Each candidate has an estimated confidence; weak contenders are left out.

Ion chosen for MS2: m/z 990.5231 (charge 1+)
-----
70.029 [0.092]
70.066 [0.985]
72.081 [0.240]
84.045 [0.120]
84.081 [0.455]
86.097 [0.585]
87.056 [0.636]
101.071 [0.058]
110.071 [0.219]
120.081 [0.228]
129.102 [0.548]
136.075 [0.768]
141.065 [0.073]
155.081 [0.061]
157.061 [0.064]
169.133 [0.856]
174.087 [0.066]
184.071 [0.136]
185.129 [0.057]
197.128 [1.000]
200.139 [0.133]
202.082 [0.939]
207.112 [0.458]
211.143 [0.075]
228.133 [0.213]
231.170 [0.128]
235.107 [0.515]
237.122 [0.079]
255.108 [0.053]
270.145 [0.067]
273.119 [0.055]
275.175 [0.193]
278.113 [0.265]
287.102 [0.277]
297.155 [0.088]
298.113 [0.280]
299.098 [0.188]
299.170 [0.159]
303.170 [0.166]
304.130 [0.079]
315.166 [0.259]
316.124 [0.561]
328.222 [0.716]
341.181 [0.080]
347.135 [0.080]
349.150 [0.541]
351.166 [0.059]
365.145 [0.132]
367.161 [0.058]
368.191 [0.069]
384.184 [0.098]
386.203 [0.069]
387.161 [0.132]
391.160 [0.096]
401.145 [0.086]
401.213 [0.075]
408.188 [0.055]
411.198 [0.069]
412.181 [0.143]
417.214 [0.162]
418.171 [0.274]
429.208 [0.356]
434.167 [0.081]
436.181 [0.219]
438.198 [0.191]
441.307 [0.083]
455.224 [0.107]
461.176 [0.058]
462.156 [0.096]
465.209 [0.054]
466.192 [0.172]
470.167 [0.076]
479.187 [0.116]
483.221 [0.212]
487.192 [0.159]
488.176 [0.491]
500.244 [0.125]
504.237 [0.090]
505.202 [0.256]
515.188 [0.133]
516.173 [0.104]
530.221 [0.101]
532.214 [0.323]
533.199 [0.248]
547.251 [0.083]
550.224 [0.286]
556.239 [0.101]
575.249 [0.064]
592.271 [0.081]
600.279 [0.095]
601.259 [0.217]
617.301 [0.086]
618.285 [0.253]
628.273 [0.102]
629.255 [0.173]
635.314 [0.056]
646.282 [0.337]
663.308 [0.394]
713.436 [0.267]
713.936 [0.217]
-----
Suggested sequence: AYNSNIPVI
Est. probability: 99%
PTMs: none
Formula: C45H71N11O14
Monoisotopic mass: 989.5182 Da
Share of listed intensity explained: 44%
Protein match: Oxidative stress-induced growth inhibitor 2 (OSGIN2, Q9Y236)
Species: Homo sapiens
Observed mass: 989.516 Da
Residues whose order the peaks leave open: A1-Y2, V8-I9
Ion assignments: 70.066 immonium P; 136.075 immonium Y; 328.222 y3; 87.056 immonium N; 86.097 immonium L/I; 316.124 int NSN; 349.150 b3; 235.107 b2; 207.112 a2; 663.308 b6; 429.208 int NSNI; 646.282 b6-NH3; 532.214 b5-H2O; 550.224 b5; 298.113 int NSN-H2O; 418.171 b4-H2O; 315.166 int SNI; 533.199 b5-NH3; 72.081 immonium V; 436.181 b4; 365.145 int YNS; 231.170 y2; 479.187 int YNSN; 297.155 int SNI-H2O; 441.307 y4; 347.135 int YNS-H2O; 635.314 a6; 408.188 a4

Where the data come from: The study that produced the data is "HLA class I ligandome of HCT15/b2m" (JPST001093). Sample organism: Homo sapiens. Digestion enzyme: none used. Instrument of acquisition: Q Exactive.